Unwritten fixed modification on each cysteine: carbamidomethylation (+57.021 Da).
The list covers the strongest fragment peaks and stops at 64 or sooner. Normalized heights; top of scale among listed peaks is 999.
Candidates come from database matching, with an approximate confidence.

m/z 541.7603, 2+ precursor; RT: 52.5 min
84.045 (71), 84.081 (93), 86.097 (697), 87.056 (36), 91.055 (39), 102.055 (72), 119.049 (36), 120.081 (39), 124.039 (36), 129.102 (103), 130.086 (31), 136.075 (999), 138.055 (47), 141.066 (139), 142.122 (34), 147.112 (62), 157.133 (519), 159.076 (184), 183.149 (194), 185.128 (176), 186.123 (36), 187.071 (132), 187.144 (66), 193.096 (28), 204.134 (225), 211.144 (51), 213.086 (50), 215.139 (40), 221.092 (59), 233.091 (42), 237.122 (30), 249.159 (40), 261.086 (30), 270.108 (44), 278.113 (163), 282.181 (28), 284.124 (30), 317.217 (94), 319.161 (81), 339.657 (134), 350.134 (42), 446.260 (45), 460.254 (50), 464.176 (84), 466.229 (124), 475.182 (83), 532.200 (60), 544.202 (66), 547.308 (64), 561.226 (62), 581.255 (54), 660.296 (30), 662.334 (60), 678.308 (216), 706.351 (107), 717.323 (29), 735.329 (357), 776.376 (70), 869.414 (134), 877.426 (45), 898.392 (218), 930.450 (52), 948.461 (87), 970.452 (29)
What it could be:
- ALYGPDFDGK (prob. 99%)
PTMs: none; Formula: C50H71N11O16; Calculated monoisotopic mass: 1081.5080 Da; Species: Segatella baroniae
Explained peaks: 147.112 [y1]; 204.134 [y2]; 319.161 [y3]; 466.229 [y4]; 581.255 [y5]; 678.308 [y6]; 339.657 [y6(2+)]; 735.329 [y7]; 898.392 [y8]; 185.128 [b2]; 129.102 [y1-H2O]; 130.086 [y1-NH3]; 186.123 [y2-H2O]; 660.296 [y6-H2O]; 717.323 [y7-H2O]; 157.133 [a2]; 193.096 [internal-YG-CO]; 213.086 [internal-PD]; 221.092 [internal-YG]; 270.108 [internal-GPD]; 475.182 [internal-PDFD]; 532.200 [internal-PDFDG]; 84.081 [immonium K-NH3]; 86.097 [immonium L/I]; 120.081 [immonium F]; 136.075 [immonium Y]

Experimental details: The specimen is from Segatella baroniae B14. Conditions of this sample: strain: B14; material: cells; medium: M2-B. Protein digestion was performed with trypsin. Spectra from Q Exactive HF, fragmentation method HCD.